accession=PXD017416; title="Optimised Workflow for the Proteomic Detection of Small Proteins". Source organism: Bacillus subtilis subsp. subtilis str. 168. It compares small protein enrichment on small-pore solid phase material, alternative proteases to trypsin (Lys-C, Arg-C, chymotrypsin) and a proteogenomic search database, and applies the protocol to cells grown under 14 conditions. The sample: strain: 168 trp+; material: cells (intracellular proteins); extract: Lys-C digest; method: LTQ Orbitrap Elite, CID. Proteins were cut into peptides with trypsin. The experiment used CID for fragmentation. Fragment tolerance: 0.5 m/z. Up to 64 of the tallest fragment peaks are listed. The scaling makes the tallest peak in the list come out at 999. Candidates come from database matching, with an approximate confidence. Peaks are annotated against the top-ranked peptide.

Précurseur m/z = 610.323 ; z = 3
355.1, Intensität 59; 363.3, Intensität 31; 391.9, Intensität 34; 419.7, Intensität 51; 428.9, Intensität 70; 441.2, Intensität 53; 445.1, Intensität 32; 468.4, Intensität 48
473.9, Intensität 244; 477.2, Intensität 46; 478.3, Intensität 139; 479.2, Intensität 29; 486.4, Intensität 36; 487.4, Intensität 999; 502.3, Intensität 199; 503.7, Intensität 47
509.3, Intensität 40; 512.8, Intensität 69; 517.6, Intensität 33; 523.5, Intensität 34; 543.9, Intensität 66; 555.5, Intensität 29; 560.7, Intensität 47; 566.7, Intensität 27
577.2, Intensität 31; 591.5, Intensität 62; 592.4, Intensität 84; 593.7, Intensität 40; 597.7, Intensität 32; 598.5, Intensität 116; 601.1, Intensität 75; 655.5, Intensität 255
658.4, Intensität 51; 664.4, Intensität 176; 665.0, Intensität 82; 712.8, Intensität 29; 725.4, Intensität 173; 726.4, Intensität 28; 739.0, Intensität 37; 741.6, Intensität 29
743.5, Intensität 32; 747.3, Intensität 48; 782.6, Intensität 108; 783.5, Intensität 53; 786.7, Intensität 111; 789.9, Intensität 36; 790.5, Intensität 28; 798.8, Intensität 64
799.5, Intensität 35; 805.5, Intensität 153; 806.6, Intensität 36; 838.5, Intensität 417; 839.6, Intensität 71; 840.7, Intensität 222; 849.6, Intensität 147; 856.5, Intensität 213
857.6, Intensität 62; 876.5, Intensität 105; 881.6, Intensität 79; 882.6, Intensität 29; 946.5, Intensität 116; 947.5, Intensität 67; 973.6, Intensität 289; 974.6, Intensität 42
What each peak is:
- 502.3: y5
- 658.4: y6 +R
- 805.5: y7 +F
- 876.5: y8 +A
- 973.6: y9 +P
- 487.4: y9++
- 543.9: y10++ +L
- 786.7: y14++
- 743.5: b6
- 856.5: b7 +L
- 664.4: b11++
- 849.6: b15++
- 478.3: y9-H2O++
- 592.4: y11-H2O++
- 725.4: b6-H2O
- 838.5: b7-H2O
- 655.5: b11-H2O++
- 840.7: b15-H2O++
- 806.6: y7 13C
- 839.6: b7-H2O 13C
- 857.6: b7 13C
- 974.6: y9 13C
Candidate peptides:
- EQLRTDLPAFRPGDTL | 0.99
Mods: none
Formula: C80H129N23O26
Calculated mass: 1827.9479 Da
Explained intensity: 64%
Bonds covered: 8 of 15
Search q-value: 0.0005
Source protein: Large ribosomal subunit protein bL19 (rplS, O31742)
Residues: 11-26
Species: Bacillus subtilis
Termini: one end was not made by the enzyme
Residues the ladder does not order: E1-Q2, L3-D6, P12-T15